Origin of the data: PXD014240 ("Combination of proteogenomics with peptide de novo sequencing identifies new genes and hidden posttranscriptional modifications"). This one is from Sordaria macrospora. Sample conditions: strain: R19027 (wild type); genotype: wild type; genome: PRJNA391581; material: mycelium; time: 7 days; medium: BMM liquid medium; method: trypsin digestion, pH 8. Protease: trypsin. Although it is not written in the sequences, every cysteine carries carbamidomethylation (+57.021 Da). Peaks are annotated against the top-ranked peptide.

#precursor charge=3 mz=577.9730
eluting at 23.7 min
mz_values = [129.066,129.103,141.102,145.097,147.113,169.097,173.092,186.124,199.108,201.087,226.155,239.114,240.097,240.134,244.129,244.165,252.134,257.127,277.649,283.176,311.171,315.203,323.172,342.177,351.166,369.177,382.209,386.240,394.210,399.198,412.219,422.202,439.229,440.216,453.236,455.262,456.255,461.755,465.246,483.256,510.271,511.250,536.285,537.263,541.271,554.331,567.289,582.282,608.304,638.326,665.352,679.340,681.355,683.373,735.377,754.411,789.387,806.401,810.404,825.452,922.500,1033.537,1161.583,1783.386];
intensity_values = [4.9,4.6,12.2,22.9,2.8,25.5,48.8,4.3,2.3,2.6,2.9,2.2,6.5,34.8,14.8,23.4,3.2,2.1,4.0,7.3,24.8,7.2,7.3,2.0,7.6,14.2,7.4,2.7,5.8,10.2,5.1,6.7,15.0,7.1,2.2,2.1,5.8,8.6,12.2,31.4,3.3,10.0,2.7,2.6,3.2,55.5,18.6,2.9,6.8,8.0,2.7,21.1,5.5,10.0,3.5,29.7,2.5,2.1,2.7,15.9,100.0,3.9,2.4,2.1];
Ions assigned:
y1 +K	147.11
y2 +P	244.17
y3 +A	315.20
y4 +A	386.24
y6 +PA	554.33
y7 +E	683.37
y8 +A	754.41
y9 +A	825.45
y10 +P	922.50
y10++	461.76
b2 +TA	173.09
b3 +A	244.13
b5 +PA	412.22
b6 +A	483.26
b9 +AQQ	810.40
y1-H2O	129.10
y2-H2O	226.16
y10-NH3++	453.24
y11-NH3	1033.54
y12-NH3	1161.58
b4-H2O	323.17
b5-H2O	394.21
b6-H2O	465.25
b7-H2O	536.29
a2	145.10
a6	455.26
internal AP-CO	141.10
internal AP	169.10
internal AE	201.09
internal AAP	240.13
internal QQ	257.13
internal AAPA	311.17
internal AAAQ	342.18
internal PAAE	369.18
internal AAQQ	399.20
internal PAAAQ	439.23
internal PAAEPA	537.26
internal PAAAQQ	567.29
Rank 1: TAAPAAAQQPAAEPAAAPK (high)
Modifications: none; Bond coverage: 13 of 18; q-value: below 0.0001; Source protein: Uncharacterized protein (SMACR_01977, A0A8S8ZPR4); Position in protein: 354-372